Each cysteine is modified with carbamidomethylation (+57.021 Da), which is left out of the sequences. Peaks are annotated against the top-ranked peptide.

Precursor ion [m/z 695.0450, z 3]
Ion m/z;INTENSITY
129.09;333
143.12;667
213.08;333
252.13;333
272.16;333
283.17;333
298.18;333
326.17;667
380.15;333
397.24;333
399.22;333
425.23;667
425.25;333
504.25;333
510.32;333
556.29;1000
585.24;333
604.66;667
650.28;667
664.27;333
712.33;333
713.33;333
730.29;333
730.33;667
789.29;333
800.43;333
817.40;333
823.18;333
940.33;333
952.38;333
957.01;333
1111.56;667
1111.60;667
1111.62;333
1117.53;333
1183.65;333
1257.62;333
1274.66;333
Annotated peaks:
mz,ion
504.25,y4+
730.33,y6+
1111.56,y10+
556.29,y10++
1274.66,y11+
800.43,y14++
604.66,y16+++
957.01,y17++
272.16,b3+
712.33,y6-H2O+
1257.62,y11-NH3+
143.12,a2+
Suggested sequence: GITPDIVIYPGKVPENENK 0.90
Modified residues: none
Precursor mass error: +6.5 ppm
Matched intensity: 38%
Bonds covered: 7 of 18
Neutral mass: 2082.113 Da
Order not fixed by the main ion series: G1-I2, P4-D5, I6-I8, P10-V13, P14-E15, N16-K19

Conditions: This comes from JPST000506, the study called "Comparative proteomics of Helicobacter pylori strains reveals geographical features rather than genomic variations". The protease here was trypsin.